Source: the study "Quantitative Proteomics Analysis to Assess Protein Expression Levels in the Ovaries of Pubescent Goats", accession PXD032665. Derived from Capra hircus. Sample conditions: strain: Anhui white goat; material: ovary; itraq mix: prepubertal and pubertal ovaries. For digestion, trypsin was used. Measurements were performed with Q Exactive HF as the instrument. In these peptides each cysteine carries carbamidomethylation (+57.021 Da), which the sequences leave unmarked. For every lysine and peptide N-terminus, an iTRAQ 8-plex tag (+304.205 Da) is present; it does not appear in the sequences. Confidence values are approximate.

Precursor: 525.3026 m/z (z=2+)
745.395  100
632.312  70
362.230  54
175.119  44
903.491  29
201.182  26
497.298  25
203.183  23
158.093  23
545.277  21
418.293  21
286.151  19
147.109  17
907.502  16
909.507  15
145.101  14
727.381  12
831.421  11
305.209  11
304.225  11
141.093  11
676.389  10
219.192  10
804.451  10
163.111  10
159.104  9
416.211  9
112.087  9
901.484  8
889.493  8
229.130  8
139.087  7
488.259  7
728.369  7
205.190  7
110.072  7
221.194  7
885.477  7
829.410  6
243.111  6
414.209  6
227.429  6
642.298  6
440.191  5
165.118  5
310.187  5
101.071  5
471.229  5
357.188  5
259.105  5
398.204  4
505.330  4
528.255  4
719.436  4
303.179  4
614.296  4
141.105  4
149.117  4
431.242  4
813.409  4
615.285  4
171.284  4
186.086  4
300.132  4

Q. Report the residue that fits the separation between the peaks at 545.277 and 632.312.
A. Gap 87.035: serine (S), residue mass 87.032.

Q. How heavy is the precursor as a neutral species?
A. Subtract 1.00728 from the m/z and multiply the result by 2: 1048.591 Da.

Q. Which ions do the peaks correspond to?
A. y1 +R 175.12, y3 +GA 303.18, y5 +GA 431.24, y6 +G 488.26, y7 +G 545.28, y8 +S 632.31, b1 +L 418.29, b2 +S 505.33, b5 +GGG 676.39, b7 +AG 804.45, y1-NH3 158.09, y2-NH3 229.13, y3-NH3 286.15, y4-NH3 357.19, y5-NH3 414.21, y6-NH3 471.23, y7-NH3 528.26, y8-H2O 614.30, y8-NH3 615.29, int GGA 186.09, int GGGA 243.11, int SGGG 259.11, imm(R-NH3) 112.09

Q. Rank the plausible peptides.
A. LSGGGAGAR - very strong, 99%

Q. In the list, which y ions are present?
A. y1, y3, y5, y6, y7 and y8.